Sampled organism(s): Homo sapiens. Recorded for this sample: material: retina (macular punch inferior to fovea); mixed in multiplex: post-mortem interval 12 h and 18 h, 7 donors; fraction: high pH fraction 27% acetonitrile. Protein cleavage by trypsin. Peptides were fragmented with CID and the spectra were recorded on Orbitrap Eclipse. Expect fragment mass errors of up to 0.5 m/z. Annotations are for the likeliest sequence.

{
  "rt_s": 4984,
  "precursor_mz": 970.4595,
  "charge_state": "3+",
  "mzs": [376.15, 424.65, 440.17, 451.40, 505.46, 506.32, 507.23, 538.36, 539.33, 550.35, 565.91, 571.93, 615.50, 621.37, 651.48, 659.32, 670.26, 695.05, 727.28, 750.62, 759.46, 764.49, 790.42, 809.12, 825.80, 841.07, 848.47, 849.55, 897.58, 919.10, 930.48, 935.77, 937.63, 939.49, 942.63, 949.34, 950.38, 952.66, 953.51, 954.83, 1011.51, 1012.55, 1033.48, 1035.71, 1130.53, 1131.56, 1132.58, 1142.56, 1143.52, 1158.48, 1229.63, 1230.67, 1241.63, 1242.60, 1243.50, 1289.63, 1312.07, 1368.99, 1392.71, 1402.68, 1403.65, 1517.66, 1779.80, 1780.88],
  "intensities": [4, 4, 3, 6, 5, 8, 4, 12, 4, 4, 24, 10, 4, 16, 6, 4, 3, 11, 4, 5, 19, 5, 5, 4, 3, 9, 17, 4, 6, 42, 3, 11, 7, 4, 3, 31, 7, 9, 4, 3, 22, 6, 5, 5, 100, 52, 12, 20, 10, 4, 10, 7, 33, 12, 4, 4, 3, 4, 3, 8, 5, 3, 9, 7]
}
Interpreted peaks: 659.32 (y5); 790.42 (y6 +M); 1033.48 (y9 +GGE); 1130.53 (y10 +P); 565.91 (y10^2+); 1229.63 (y11 +V); 615.50 (y11^2+); 1392.71 (y12 +Y); 621.37 (b3 +[TMTpro]-DNS); 848.47 (b5 +NL); 1011.51 (b6 +Y); 1142.56 (b7 +M); 571.93 (b7^2+); 1241.63 (b8 +V); 695.05 (b9^2+ +M[Oxidation]); 1517.66 (b10 +E); 759.46 (b10^2+); 841.07 (b11^2+ +Y); 1779.80 (b12 +V); 1312.07 (b20^2+); 506.32 (a2); 849.55 (b5 13C); 1012.55 (b6 13C); 1131.56 (y10 13C); 1143.52 (b7 13C); 1230.67 (y11 13C); 1242.60 (b8 13C); 1780.88 (b12 13C)
Sequence: [TMTpro]-DNSNLYMVM[Oxidation]EYVPGGEMFSHLR, almost certain, 98%
Modifications: a TMTpro tag on the N-terminus and oxidation on M9
Elemental formula: C121[13C]7H194N30[15N]2O39S3
Calculated mass: 2908.3519 Da
Explained intensity: 63%
Bond coverage: 13 of 21
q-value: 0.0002
Neutral mass: 2908.357 Da
Residues whose order the peaks leave open: D1-S3, N4-L5, G14-E16, F18-H20, L21-R22